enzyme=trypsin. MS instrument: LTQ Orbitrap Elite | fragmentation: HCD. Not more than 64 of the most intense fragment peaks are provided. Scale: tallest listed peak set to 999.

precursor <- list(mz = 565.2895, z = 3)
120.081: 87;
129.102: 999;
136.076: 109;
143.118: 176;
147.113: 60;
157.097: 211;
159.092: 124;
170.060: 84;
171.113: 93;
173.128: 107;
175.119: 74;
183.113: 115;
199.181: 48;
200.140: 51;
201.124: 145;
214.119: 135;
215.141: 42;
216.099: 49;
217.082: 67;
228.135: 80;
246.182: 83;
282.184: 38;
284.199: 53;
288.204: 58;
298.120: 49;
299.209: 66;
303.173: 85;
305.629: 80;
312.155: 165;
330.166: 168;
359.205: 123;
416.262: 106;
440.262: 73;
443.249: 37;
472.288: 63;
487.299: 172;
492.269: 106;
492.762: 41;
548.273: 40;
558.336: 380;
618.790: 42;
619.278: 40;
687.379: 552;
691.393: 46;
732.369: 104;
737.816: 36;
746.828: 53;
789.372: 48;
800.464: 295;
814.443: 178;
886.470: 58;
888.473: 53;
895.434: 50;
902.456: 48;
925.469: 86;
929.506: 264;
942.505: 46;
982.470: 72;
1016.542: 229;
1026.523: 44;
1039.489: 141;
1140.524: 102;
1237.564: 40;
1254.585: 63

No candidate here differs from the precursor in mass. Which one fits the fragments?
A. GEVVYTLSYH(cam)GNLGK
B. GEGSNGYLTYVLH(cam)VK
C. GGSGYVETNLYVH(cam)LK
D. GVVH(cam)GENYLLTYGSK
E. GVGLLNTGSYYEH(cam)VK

E: GVGLLNTGSYYEH(cam)VK. Ion matches (b and y): 2 for A, 4 for B, 1 for C, 2 for D and 10 for E.

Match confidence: 90%
Fragment matches:
y1	147.113
y2	246.182
y3	440.262
y5	732.369
y6	895.434
y7	982.470
y8	1039.489
y9	1140.524
b2	157.097
b3	214.119
y10-H2O++	618.790
y10-NH3++	619.278
b12-NH3	1237.564
a2	129.102
int GLL	284.199
Imm-Y	136.076